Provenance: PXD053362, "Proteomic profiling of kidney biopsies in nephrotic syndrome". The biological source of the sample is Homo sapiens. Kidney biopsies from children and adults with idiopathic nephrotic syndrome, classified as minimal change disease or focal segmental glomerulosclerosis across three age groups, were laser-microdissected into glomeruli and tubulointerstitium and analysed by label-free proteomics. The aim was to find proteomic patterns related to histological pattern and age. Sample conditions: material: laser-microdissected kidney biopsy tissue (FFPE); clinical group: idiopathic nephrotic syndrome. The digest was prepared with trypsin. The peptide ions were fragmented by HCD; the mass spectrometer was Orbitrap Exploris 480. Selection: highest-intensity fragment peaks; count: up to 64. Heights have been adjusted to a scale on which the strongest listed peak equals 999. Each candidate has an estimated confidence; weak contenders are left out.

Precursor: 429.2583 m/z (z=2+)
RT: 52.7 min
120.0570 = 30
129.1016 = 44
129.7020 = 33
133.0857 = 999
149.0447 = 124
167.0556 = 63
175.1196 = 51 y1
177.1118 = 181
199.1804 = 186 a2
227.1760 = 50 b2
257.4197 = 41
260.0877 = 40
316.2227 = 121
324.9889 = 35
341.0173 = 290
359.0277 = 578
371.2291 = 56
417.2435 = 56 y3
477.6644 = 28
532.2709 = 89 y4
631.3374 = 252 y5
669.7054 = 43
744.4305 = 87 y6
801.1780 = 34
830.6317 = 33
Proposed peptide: ILVDLER - 0.80; or LLVDELR - 0.10
Observed mass: 856.502 Da